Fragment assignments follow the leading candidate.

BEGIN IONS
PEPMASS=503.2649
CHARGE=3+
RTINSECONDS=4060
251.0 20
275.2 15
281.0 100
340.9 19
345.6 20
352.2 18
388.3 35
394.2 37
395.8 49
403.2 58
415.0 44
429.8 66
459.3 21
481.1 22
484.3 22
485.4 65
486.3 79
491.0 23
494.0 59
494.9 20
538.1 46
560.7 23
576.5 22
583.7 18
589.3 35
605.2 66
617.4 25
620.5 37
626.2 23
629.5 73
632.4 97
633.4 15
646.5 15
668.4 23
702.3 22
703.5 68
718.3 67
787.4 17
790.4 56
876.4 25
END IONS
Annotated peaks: 275.2 -> y2, 388.3 -> y3, 632.4 -> y5, 703.5 -> y6, 352.2 -> y6++, 790.4 -> y7, 395.8 -> y7++, 629.5 -> y11++, 251.0 -> b2, 605.2 -> b5, 718.3 -> b6, 403.2 -> b7++, 876.4 -> b8, 560.7 -> b10++, 617.4 -> b11++, 484.3 -> y4-NH3, 394.2 -> b7-H2O++, 429.8 -> b8-H2O++, 633.4 -> y5 isotope
Peptide: YSPEQISAMILQK
ID confidence: 0.95
Modified residues: none; Formula: C67H110N16O21S; Theoretical neutral mass: 1506.7752 Da; Bonds covered: 7 of 12; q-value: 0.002; Protein's organism: Butyrivibrio fibrisolvens; Neutral mass: 1506.773 Da; Order not fixed by the main ion series: Y1-S2, P3-Q5, M9-I10, Q12-K13

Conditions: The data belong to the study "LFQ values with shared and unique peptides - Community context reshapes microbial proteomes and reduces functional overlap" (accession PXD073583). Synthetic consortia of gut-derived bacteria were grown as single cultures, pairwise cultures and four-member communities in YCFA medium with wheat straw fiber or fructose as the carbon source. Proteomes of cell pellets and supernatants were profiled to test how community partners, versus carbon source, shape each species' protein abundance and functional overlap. The sample: medium: YCFA medium. Proteolytic enzyme: trypsin. Fragmented by CID. The fragment scans are low resolution (about ±0.5 m/z).